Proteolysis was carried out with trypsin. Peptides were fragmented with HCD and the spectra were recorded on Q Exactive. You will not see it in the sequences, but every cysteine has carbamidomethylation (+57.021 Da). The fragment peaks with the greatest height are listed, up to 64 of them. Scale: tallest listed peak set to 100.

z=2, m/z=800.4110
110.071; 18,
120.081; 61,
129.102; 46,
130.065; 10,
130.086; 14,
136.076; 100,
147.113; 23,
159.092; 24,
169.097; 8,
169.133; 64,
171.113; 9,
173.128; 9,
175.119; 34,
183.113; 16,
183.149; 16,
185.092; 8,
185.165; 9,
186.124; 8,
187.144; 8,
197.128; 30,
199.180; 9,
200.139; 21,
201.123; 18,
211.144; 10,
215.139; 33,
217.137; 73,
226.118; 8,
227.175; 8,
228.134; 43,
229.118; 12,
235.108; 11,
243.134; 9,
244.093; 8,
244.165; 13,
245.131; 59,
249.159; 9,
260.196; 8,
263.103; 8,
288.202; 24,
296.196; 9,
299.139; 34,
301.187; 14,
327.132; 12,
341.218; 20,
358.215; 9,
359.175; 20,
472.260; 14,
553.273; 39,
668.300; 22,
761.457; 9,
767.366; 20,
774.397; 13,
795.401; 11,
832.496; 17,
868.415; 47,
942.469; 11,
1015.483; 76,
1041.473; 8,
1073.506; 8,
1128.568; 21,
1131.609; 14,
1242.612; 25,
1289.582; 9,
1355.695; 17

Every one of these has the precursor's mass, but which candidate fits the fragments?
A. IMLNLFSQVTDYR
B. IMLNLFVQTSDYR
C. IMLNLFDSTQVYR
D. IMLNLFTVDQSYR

Best fit: D
The matched b and y ions number 9 for A, 9 for B, 9 for C and 12 for D.

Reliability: 90%
Fragment ions:
  175.119 y1 +R
  553.273 y4 +QSY
  668.300 y5 +D
  767.366 y6 +V
  868.415 y7 +T
  1015.483 y8 +F
  1128.568 y9 +L
  1242.612 y10 +N
  1355.695 y11 +L
  245.131 b2 +IM
  358.215 b3 +L
  472.260 b4 +N
  217.137 a2
  173.128 int(TV-28)
  183.113 int(TV-18)
  200.139 int(LN-28)
  201.123 int(TV)
  228.134 int(LN)
  244.093 int(DQ)
  341.218 int(LNL)
  359.175 int(MLN)
  120.081 immonium F
  136.076 immonium Y